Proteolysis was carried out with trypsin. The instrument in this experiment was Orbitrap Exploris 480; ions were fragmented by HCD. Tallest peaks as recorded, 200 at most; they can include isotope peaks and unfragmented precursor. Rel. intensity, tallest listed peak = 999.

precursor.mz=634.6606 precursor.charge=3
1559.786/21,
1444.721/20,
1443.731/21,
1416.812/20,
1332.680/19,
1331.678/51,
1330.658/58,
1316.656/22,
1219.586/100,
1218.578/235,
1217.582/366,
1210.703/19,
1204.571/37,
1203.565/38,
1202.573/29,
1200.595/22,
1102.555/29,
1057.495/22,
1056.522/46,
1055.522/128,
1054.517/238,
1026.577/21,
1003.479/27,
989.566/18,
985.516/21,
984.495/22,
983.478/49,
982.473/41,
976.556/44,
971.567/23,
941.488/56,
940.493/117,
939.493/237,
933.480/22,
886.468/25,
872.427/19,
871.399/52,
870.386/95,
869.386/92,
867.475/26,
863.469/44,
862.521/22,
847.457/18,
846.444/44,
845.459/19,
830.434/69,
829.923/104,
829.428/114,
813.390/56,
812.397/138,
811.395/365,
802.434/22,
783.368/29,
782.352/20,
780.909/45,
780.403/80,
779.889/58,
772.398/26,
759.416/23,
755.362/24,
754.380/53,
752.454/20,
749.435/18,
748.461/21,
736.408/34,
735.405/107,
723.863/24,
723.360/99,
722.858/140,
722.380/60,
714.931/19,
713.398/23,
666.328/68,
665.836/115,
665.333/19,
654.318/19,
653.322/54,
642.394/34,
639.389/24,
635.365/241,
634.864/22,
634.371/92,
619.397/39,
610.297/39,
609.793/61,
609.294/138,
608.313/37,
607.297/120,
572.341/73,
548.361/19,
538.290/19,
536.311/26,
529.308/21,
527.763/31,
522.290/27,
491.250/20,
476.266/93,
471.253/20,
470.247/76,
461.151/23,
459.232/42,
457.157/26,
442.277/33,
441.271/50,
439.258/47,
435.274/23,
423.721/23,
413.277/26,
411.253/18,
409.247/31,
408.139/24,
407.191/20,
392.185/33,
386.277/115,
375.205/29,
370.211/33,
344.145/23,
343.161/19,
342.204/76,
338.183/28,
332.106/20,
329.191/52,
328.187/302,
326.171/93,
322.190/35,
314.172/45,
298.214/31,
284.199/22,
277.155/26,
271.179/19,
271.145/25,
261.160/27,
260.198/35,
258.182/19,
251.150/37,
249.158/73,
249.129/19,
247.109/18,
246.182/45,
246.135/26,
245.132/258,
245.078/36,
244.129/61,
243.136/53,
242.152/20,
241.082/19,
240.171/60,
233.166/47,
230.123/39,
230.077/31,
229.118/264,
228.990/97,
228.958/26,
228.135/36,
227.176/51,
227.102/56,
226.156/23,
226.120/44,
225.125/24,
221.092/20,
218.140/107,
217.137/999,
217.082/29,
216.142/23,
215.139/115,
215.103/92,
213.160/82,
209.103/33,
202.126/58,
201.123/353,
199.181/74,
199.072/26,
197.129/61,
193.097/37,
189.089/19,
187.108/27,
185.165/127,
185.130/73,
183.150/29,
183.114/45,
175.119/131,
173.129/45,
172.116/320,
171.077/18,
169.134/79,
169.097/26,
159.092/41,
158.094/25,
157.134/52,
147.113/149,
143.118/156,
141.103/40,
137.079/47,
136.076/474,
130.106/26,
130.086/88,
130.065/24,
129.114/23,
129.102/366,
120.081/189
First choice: MIVDLIYDKGFMGMLR
Certainty: near certain
Theoretical neutral mass: 1900.9613 Da | Intensity explained: 52% | Observed mass: 1900.960 Da | Order taken from the database: M1-I2, F11-M12, G13-L15
Annotation: 175.12 y1; 476.27 y4; 754.38 y6; 811.40 y7; 939.49 y8; 470.25 y8++; 1054.52 y9; 527.76 y9++; 1217.58 y10; 609.29 y10++; 1330.66 y11; 665.84 y11++; 722.38 y12++; 779.89 y13++; 829.43 y14++; 245.13 b2; 459.23 b4; 158.09 y1-NH3; 271.18 y2-NH3; 217.14 a2; 185.17 int IV-CO; 187.11 int VD-CO; 199.18 int LI-CO; 201.12 int DL-CO; 213.16 int IV; 215.10 int VD; 227.18 int LI; 229.12 int DL; 244.13 int DK; 249.16 int IY-CO; 277.16 int IY; 328.19 int IVD; 342.20 int DLI; 392.19 int IYD; 407.19 int YDK; 441.27 int IVDL; 120.08 Imm-F; 129.11 Imm-R; 136.08 Imm-Y; 137.08 Imm-Y M+1; 202.13 int DL-CO M+1; 218.14 a2 M+1; 230.12 int DL M+1; 246.14 b2 M+1; 329.19 int IVD M+1; 609.79 y10++ M+1; 610.30 y10++ M+2; 812.40 y7 M+1; 829.92 y14++ M+1; 940.49 y8 M+1; 1055.52 y9 M+1; 1056.52 y9 M+2; 1218.58 y10 M+1; 1219.59 y10 M+2